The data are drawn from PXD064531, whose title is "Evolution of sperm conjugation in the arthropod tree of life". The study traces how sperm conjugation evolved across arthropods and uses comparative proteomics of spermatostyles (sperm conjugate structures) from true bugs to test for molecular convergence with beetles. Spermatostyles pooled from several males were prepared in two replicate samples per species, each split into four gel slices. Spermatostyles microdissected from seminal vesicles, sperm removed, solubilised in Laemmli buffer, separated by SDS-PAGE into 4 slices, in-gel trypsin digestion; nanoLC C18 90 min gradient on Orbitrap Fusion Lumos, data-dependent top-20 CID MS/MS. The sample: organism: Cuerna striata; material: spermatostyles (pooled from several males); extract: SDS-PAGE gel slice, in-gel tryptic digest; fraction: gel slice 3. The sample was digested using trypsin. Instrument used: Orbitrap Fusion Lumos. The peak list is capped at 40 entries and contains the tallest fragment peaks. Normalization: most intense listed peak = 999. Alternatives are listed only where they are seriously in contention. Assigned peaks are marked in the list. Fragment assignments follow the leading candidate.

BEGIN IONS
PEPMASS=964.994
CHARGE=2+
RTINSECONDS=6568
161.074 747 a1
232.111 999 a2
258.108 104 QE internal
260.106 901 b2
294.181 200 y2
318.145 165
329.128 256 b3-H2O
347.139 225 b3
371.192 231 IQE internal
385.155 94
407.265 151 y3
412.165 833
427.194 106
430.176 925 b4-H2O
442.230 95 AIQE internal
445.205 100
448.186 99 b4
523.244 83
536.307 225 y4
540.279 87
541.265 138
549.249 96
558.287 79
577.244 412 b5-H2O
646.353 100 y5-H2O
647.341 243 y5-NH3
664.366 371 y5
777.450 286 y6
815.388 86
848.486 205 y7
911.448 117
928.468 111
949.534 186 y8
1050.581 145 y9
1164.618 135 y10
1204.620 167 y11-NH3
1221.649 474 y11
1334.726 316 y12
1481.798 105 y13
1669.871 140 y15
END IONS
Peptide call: [Carbamidomethyl]-MASTFIGNTTAIQELFK, probability 60% or M[Carbamidomethyl]ASTFIGNTTAIQELFK, probability 10% or something unlisted, probability 30%
Too few site-determining ions to place the modification firmly.
Precursor neutral mass: 1927.973 Da